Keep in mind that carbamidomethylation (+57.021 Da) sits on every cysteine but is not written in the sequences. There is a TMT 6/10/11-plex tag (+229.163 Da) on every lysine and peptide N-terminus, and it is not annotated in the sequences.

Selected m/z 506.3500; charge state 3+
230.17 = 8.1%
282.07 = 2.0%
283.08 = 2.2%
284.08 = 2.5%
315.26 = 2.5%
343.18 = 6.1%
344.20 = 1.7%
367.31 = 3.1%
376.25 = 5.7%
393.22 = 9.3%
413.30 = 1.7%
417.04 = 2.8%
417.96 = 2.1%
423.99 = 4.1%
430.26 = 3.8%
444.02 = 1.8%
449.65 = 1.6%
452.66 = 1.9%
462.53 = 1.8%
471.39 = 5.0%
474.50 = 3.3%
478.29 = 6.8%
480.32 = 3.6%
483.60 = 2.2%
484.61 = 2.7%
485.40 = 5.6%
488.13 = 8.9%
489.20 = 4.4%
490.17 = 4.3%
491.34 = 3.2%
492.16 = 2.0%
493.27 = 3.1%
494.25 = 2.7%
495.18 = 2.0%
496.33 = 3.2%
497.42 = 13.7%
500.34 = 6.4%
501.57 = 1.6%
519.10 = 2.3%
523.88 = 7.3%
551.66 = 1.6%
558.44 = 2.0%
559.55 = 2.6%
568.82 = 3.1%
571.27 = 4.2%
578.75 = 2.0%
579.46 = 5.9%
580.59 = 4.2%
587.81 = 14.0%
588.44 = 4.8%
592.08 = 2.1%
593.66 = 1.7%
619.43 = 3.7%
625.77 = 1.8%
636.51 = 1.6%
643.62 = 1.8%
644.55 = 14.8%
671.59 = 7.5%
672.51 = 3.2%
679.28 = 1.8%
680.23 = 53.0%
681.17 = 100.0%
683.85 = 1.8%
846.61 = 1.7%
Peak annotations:
| m/z | ion |
|---|---|
| 376.25 | y1 |
| 523.88 | y5²⁺ |
| 587.81 | y6²⁺ |
| 343.18 | b1 |
| 471.39 | b2 |
| 558.44 | b3 |
| 671.59 | b4 |
| 393.22 | b5²⁺ |
| 672.51 | b4 13C |
Best match: LQSIIKK
Match probability: 0.75
Lower-ranked matches: LSQLLKK 0.25
The evidence is split between these peptides.
Neutral mass: 1516.028 Da

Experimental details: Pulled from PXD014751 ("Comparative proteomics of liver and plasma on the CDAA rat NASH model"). The sample under study is from Rattus norvegicus. Experimental condition: strain: Han Wistar (RjHan:WI); time: 12 weeks on diet; diet: CDAA and CSAA animals mixed in one TMT plex. Proteins were cut into peptides with trypsin. Spectra were recorded on Orbitrap Fusion Lumos using CID fragmentation. Low-resolution MS/MS; allow 0.5 m/z on fragment masses.